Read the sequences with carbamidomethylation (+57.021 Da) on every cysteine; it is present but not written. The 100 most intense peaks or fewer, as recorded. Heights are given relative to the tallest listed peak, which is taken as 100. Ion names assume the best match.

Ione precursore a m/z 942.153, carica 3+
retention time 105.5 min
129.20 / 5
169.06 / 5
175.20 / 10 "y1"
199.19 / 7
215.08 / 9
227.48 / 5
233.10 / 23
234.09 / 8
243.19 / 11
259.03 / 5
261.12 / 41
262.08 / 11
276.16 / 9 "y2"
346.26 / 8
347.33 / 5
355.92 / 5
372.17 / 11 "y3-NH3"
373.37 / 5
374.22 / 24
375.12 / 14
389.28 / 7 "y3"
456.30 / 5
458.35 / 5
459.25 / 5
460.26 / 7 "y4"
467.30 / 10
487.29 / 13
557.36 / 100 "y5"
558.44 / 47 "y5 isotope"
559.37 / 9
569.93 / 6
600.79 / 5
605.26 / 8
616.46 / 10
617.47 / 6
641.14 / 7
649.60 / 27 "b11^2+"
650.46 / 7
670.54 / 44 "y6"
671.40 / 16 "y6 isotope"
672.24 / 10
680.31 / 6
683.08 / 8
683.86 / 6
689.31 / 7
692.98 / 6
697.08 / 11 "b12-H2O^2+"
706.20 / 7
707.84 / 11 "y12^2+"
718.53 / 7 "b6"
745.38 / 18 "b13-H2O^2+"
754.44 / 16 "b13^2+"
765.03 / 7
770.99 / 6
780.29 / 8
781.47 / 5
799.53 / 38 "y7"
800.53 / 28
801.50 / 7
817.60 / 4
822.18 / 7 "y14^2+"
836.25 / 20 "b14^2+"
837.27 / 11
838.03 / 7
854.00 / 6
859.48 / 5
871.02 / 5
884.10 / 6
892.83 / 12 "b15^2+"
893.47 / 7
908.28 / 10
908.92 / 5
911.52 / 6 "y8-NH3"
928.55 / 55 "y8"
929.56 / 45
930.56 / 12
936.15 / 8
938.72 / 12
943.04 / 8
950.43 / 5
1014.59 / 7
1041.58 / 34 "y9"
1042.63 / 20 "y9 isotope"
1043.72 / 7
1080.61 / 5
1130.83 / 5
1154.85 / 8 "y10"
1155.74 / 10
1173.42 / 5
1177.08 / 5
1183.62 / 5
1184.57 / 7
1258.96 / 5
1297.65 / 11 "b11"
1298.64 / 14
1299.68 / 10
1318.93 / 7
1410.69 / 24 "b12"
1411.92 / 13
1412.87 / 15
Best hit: LGEVYRADDYDLPYILEEIPALTR (confidence 99%)
PTMs: none | Calculated mass: 2823.4331 Da | Backbone bonds with an ion: 15 of 23 | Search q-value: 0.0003 | Observed mass: 2823.437 Da | Residues the ladder does not order: L1-R6, A7-Y10

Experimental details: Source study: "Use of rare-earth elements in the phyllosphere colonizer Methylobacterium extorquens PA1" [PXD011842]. The sample was prepared from Methylorubrum extorquens PA1. Sample details: strain: PA1; material: bacterial cells. The protease used was trypsin. Acquisition details: instrument Orbitrap Fusion, fragmentation HCD. Fragment masses are of low resolution, good to about 0.5 m/z.